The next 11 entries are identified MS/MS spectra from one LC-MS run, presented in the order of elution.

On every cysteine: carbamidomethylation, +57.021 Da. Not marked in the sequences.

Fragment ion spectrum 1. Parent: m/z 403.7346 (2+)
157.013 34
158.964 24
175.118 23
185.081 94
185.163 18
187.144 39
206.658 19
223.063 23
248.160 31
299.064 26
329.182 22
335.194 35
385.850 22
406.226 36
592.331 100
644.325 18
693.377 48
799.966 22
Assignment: LTSVASTK
Estimated confidence: secure
Other contenders: n/a
Modified residues: none | Theoretical neutral mass: 805.4545 Da | Precursor error: +0.1 ppm | Bonds covered: 5 of 7 | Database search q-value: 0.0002
Peak annotations:
ion	m/z
y6	592.331
y7	693.377
a2	187.144
y4	406.226
y3	335.194
y2	248.160

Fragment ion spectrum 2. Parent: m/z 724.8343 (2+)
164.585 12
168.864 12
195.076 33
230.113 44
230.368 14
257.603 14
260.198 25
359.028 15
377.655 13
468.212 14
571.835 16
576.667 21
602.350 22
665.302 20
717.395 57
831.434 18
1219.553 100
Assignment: TQGGCNNPCTVIK
Estimated confidence: probable
Other contenders: n/a
Modified residues: only the fixed ones | Theoretical neutral mass: 1447.6548 Da | Precursor error: -0.5 ppm | Bonds covered: 4 of 12 | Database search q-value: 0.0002
Peak annotations:
ion	m/z
y11	1219.553
y6	717.395
b2	230.113
y2	260.198
y12-H2O 2+	665.302
y7	831.434

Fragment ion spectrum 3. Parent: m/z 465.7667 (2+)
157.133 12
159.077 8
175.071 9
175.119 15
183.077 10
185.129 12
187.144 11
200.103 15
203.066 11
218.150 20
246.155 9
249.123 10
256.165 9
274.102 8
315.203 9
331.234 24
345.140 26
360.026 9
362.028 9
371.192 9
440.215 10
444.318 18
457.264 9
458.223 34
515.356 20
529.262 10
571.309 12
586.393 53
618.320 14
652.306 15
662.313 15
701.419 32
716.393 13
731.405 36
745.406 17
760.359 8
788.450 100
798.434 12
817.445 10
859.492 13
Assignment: AASDAALIAK
Estimated confidence: secure
Other contenders: n/a
Modified residues: none | Theoretical neutral mass: 929.5182 Da | Precursor error: +0.7 ppm | Bonds covered: 8 of 9 | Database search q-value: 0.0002
Peak annotations:
ion	m/z
y8	788.450
y6	586.393
y7	701.419
b4	345.140
y3	331.234
y5	515.356
y2	218.150
y4	444.318
y9	859.492
int(AL)	185.129
int(AL-CO)	157.133
int(SD)	203.066
int(AAL)	256.165
int(SD-CO)	175.071
int(DAAL)	371.192
int(ASD)	274.102
int(AS)	159.077

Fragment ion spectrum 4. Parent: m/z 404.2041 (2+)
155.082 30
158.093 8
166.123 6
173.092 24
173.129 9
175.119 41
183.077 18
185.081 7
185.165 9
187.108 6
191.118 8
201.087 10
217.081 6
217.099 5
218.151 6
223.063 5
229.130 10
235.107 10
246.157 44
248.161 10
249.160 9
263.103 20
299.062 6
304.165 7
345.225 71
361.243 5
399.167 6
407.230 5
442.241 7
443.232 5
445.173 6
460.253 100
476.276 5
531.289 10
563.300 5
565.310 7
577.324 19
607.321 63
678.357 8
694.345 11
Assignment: EAFDVAR
Estimated confidence: secure
Other contenders: n/a
Modified residues: none | Theoretical neutral mass: 806.3923 Da | Precursor error: +1.7 ppm | Bonds covered: 6 of 6 | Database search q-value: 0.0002
Peak annotations:
ion	m/z
y4	460.253
y3	345.225
y5	607.321
y2	246.157
y1	175.119
a2	173.092
int(FD)	263.103
b2-H2O	183.077
y2-NH3	229.130
b2	201.087
int(FD-CO)	235.107
y1-NH3	158.093
y6	678.357
y4-H2O	442.241
y5 2+	304.165
b4-H2O	445.173

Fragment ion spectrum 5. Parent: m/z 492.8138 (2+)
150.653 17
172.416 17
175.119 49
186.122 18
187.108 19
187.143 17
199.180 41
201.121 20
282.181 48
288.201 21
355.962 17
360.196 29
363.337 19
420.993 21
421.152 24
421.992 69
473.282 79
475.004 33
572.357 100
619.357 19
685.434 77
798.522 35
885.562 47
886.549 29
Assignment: VSLLVLGQR
Estimated confidence: secure
Other contenders: n/a
Modified residues: none | Theoretical neutral mass: 983.6128 Da | Precursor error: +0.3 ppm | Bonds covered: 7 of 8 | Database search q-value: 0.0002
Peak annotations:
ion	m/z
y5	572.357
y4	473.282
y6	685.434
y1	175.119
b3-H2O	282.181
y8	885.562
y7	798.522
y3	360.196
int(SL)	201.121
b2	187.108

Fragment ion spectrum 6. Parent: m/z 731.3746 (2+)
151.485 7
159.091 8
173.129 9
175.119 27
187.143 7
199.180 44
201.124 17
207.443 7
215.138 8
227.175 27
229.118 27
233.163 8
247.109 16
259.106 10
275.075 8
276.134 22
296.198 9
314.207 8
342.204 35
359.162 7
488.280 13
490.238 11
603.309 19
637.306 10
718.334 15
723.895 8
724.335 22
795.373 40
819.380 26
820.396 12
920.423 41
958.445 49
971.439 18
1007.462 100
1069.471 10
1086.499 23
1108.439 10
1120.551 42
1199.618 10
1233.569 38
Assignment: LDILSTTDDALER
Estimated confidence: secure
Other contenders: n/a
Modified residues: none | Theoretical neutral mass: 1460.7359 Da | Precursor error: -0.8 ppm | Bonds covered: 9 of 12 | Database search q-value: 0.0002
Peak annotations:
ion	m/z
y9	1007.462
y10	1120.551
y8	920.423
b3	342.204
b2	229.118
y1	175.119
y7	819.380
y5	603.309
a2	201.124
y6	718.334
y4	488.280
a3	314.207
Looks chimeric with: LIFQYASFNNSR, 2+, precursor 730.37. Ions: b2 227.175, y4 490.238, y5 637.306, y6 724.335, y7 795.373, y9 1086.499, y10 1233.569

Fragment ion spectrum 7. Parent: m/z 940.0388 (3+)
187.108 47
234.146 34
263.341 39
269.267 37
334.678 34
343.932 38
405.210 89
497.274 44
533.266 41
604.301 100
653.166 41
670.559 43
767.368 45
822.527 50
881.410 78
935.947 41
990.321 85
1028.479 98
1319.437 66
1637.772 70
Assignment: VDGDDDEEDVDDIDNEFNYAQGNSK
Estimated confidence: probable
Other contenders: n/a
Modified residues: none | Theoretical neutral mass: 2817.1009 Da | Precursor error: -2.2 ppm | Bonds covered: 9 of 24 | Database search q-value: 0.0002
Peak annotations:
ion	m/z
y6	604.301
y9	1028.479
y4	405.210
b9	990.321
y8	881.410
b12	1319.437
a2	187.108
y7	767.368
y5	533.266
y2	234.146

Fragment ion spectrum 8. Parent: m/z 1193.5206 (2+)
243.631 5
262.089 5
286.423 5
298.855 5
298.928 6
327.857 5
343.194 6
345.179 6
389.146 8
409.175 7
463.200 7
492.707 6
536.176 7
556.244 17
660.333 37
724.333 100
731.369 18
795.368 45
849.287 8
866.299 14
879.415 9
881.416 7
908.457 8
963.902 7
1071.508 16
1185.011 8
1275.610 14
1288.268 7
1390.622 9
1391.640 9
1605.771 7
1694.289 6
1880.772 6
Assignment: QYNM[Oxidation]DNTLDGFYIAPAFM[Oxidation]DK
Estimated confidence: probable
Other contenders: n/a
Modified residues: oxidation on M4 and oxidation on M18 | Theoretical neutral mass: 2385.0293 Da | Precursor error: -1.1 ppm | Bonds covered: 8 of 19 | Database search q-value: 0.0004
Peak annotations:
ion	m/z
y6	724.333
y7	795.368
y6-CH4SO	660.333
y7-CH4SO	731.369
y4	556.244
y9	1071.508
b7-NH3	866.299
y11	1275.610
y12	1390.622
p-NH3 2+	1185.011
y8	908.457
b3-NH3	389.146
b4-NH3	536.176
int(PAFM[Oxidation])	463.200
y3	409.175
y3-CH4SO	345.179

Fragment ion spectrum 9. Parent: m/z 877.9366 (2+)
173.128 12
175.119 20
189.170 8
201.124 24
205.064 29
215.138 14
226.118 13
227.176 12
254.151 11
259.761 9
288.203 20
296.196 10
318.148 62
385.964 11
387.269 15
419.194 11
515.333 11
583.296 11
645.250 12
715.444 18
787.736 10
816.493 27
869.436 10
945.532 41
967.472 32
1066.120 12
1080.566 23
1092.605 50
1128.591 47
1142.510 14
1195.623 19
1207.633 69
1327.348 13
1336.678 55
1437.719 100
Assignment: M[Oxidation]GLTEDFETSLQVLR
Estimated confidence: secure
Other contenders: n/a
Modified residues: oxidation on M1 | Theoretical neutral mass: 1753.8557 Da | Precursor error: +1.7 ppm | Bonds covered: 12 of 14 | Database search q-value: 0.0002
Peak annotations:
ion	m/z
y12	1437.719
y10	1207.633
b3	318.148
y11	1336.678
y9	1092.605
y8	945.532
b2	205.064
y7	816.493
int(SL)	201.124
y1	175.119
y2	288.203
y6	715.444
y3	387.269
int(LT)	215.138
b6-H2O	645.250
int(SL-CO)	173.128
y4	515.333
b3-CH4SO	254.151
b4	419.194

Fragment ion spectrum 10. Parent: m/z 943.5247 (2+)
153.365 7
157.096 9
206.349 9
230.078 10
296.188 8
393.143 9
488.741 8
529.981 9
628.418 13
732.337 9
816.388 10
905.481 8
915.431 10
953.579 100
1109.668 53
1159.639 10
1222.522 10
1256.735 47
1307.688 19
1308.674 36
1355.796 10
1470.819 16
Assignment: GVASTDVFGVPIDILVQR
Estimated confidence: probable
Other contenders: n/a
Modified residues: none | Theoretical neutral mass: 1885.0309 Da | Precursor error: +2.1 ppm | Bonds covered: 7 of 17 | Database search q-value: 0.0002
Peak annotations:
ion	m/z
y8	953.579
y10	1109.668
y11	1256.735
y13	1470.819
y5	628.418
b9-H2O	816.388
y12	1355.796
b2	157.096

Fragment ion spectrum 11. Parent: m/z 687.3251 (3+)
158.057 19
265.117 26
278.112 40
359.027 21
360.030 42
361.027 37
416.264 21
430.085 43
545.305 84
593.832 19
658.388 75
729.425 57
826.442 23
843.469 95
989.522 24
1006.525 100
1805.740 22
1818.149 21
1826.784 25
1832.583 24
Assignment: YEDEVDGFVYNALEQLR
Estimated confidence: probable
Other contenders: n/a
Modified residues: none | Theoretical neutral mass: 2058.9535 Da | Precursor error: +0.0 ppm | Bonds covered: 6 of 16 | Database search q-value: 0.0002
Peak annotations:
ion	m/z
y8	1006.525
y7	843.469
y4	545.305
y5	658.388
y6	729.425
int(YN)	278.112
a2	265.117
y7-NH3	826.442
y3	416.264

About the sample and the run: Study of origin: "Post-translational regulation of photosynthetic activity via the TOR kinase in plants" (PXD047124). The sample was prepared from Nicotiana benthamiana. The sample: material: leaf; treatment: biotin labelling; extract: streptavidin enrichment of biotinylated proteins. The enzyme used for digestion was trypsin. The spectra come from Q Exactive, and fragmentation was by HCD.